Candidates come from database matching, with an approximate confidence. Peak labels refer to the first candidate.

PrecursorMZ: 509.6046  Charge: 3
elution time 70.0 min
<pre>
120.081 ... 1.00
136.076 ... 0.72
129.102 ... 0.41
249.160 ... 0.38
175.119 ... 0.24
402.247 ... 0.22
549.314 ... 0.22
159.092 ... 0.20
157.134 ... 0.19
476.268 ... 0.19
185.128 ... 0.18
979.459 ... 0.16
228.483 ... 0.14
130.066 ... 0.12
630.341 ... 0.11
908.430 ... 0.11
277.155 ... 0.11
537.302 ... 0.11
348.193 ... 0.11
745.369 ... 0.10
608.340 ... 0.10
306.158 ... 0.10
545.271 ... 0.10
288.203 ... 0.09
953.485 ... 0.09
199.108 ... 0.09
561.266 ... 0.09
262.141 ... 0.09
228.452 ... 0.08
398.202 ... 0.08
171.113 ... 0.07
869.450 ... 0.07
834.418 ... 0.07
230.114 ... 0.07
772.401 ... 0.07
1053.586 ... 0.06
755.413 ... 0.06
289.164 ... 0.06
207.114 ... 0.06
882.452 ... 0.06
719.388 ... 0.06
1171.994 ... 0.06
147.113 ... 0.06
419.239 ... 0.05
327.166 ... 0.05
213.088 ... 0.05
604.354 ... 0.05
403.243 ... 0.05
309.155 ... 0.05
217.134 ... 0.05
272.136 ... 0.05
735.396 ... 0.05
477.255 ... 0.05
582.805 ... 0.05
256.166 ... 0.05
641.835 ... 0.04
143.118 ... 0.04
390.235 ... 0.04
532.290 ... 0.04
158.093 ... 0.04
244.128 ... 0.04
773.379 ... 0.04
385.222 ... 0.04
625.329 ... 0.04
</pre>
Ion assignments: imm F (120.081); y1-H2O (129.102); y1 (147.113); a2 (217.134); y2-H2O (244.128); y2 (262.141); int(PTQ-H2O) (309.155); int(PTQ) (327.166); y3 (390.235); int(PTQA) (398.202); y4 (537.302); b5 (545.271); y10-NH3 2+ (582.805); y5 (608.340); int(PTQALN) (625.329); y11 2+ (641.835); y6 (755.413); b7 (772.401); y7 (869.450)
Best match: FPTQALNFAFKDK
Confidence in the match: 0.99
Also possible: -
Mods: none; Chemical formula: C73H107N17O19; Theoretical neutral mass: 1525.7929 Da; Precursor mass error: -0.6 ppm; Observed mass: 1525.792 Da; Order not shown by the fragments: F1-P2, T3-A5

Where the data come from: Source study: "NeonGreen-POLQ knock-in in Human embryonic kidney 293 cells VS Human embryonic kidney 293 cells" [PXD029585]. Organism: Homo sapiens. Peptides were generated by digestion with trypsin. Fragmentation by HCD; spectra measured on Orbitrap Exploris 480.